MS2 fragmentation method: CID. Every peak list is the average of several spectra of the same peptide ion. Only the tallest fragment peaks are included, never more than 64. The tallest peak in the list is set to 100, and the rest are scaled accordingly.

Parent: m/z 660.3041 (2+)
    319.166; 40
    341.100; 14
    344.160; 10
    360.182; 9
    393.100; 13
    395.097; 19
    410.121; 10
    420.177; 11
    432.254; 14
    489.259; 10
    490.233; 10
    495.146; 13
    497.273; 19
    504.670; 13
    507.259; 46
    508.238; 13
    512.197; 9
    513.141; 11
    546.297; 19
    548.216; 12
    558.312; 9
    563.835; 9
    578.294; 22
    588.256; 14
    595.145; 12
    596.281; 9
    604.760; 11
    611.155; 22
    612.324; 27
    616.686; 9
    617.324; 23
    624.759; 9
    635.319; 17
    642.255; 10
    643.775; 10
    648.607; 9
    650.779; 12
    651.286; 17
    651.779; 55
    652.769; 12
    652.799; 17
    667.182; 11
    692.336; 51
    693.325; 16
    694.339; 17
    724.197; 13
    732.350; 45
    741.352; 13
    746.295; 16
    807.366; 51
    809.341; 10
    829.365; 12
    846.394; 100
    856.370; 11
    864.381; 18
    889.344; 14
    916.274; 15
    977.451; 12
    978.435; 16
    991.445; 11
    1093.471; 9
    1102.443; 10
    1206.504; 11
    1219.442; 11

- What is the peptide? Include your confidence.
  LDNMNDANISGR
Conf.: 0.99

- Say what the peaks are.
  319.166 -> y3; 432.254 -> y4; 546.297 -> y5; 588.256 -> b5; 617.324 -> y6; 651.286 -> precursor-H2O 2+; 651.779 -> precursor-NH3 2+; 732.350 -> y7; 829.365 -> y8-NH3; 846.394 -> y8; 977.451 -> y9; 1206.504 -> y11

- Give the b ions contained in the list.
  b5.

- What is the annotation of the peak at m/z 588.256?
  The peak at m/z 588.256 is assigned to b5, which represents the first 5 residues (LDNMN), charge 1+.